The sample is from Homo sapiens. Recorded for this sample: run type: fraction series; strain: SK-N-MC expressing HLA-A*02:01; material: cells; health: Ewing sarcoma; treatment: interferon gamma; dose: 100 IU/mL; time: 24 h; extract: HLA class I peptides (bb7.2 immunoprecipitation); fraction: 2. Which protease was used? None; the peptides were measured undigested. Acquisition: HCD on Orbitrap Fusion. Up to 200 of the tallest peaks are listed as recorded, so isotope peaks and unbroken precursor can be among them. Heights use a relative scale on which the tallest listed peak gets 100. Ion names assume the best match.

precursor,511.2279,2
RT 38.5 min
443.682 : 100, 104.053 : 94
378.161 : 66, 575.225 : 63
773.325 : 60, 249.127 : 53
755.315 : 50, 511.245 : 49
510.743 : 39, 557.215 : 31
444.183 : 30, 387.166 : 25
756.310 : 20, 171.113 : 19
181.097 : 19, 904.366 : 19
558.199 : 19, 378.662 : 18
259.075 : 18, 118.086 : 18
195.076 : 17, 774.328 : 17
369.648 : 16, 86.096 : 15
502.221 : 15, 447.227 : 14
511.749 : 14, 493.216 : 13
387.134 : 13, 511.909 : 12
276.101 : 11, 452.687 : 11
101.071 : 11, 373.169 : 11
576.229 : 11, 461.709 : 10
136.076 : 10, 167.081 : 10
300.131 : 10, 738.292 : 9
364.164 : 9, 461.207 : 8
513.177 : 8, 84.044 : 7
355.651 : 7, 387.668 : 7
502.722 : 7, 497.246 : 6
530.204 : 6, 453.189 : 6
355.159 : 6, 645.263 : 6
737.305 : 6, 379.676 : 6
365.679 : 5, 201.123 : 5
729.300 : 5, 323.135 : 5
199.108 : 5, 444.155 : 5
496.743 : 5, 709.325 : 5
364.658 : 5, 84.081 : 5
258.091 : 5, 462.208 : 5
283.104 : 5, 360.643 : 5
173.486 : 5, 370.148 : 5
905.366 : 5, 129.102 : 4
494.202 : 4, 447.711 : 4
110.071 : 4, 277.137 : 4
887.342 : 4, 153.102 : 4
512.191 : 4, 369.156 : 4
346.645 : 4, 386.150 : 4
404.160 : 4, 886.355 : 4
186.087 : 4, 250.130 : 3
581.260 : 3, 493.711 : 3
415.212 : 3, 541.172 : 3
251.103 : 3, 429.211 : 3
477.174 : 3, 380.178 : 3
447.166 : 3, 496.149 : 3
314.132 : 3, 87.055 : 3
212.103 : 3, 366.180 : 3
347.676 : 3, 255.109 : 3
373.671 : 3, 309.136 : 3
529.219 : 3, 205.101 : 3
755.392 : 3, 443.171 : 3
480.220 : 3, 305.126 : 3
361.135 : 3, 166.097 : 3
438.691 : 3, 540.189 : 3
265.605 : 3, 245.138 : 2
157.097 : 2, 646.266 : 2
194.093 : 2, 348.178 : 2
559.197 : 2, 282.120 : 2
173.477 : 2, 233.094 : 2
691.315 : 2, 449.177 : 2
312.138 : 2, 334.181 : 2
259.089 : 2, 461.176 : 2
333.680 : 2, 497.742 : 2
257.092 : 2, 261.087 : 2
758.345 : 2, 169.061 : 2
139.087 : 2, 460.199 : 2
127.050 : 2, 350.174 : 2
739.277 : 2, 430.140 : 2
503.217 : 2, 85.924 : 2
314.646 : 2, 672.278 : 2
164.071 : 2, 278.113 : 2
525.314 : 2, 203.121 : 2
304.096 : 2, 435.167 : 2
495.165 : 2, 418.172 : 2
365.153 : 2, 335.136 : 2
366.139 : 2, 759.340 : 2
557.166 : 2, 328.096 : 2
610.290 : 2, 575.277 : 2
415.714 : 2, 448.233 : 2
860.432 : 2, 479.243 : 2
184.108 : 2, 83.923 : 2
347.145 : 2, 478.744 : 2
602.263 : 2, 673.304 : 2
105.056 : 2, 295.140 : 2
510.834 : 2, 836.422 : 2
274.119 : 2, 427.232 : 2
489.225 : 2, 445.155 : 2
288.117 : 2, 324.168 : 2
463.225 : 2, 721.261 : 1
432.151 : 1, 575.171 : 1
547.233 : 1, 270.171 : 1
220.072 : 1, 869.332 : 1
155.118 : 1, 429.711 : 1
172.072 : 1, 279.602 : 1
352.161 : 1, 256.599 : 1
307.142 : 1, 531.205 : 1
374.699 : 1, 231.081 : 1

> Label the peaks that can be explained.
118.086: y1 +V, 249.127: y2 +M, 350.174: y3 +T, 447.227: y4 +P, 276.101: b2 +QM[Oxidation], 404.160: b3 +Q, 575.225: b5 +GN, 672.278: b6 +P, 773.325: b7 +T, 904.366: b8 +M, 212.103: b2-CH4SO, 258.091: b2-H2O, 259.075: b2-NH3, 386.150: b3-H2O, 387.134: b3-NH3, 443.171: b4-H2O, 444.155: b4-NH3, 557.215: b5-H2O, 558.199: b5-NH3, 709.325: b7-CH4SO, 755.315: b7-H2O, 886.355: b8-H2O, 887.342: b8-NH3, 101.071: a1, 547.233: a5, 502.221: prec-H2O 2+, 171.113: internal PT-CO, 172.072: internal GN, 181.097: internal PT-H2O, 186.087: internal QG, 199.108: internal PT, 205.101: internal TM-CO, 233.094: internal TM, 300.131: internal QGN, 447.166: internal M[Oxidation]QGN, 84.044: imm(Q-NH3), 87.055: imm(N), 104.053: imm(M), 105.056: imm(M) iso1, 250.130: y2 iso1, 445.155: b4-NH3 iso1, 448.233: y4 iso1, 502.722: prec-H2O 2+ iso1, 559.197: b5-NH3 iso1, 576.229: b5 iso1, 774.328: b7 iso1, 905.366: b8 iso1

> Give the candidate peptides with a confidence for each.
QM[Oxidation]QGNPTMV
Confidence: near certain, 99%

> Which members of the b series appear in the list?
b2, b3, b5, b6, b7 and b8.

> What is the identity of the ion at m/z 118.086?
The ion at m/z 118.086 is y1, corresponding to the last residue (V), charge 1+.